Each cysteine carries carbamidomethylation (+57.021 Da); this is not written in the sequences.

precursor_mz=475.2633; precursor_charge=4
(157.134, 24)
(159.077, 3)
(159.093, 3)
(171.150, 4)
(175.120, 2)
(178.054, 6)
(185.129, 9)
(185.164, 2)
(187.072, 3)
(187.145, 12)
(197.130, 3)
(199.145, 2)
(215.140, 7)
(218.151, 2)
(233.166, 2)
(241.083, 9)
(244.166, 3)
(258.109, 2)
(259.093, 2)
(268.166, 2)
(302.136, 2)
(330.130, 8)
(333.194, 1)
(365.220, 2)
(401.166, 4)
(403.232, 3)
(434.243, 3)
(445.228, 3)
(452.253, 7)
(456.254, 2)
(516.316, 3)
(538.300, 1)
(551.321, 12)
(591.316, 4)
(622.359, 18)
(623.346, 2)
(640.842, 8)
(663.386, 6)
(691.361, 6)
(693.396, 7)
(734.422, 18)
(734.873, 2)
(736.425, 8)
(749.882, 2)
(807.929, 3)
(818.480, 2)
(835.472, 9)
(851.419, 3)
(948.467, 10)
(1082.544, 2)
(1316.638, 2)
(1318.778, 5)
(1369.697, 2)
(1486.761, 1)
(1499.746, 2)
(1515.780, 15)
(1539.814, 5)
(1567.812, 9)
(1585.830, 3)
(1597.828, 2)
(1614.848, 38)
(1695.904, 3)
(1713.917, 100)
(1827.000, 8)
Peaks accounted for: 157.134 (a2), 159.093 (imm(W)), 171.150 (int. VV-CO), 185.129 (b2), 199.145 (int. VV), 333.194 (y2), 434.243 (y3), 749.882 (y12-NH3 2+), 807.929 (y13 2+), 1515.780 (y12), 1597.828 (y13-NH3), 1614.848 (y13), 1695.904 (y14-H2O), 1713.917 (y14), 1827.000 (y15)
Peptide candidates: {"ALVVEMSRPRPLN(+0.98)TWK": 0.70}

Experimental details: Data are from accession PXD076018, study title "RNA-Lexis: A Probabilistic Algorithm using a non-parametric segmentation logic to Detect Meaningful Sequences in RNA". Biological source: Homo sapiens. Proteins were subjected to digestion with trypsin. The instrument was Orbitrap Exploris 480. Peaks come from MaxQuant's processed lists, in which most multiply charged fragments are given as 1+.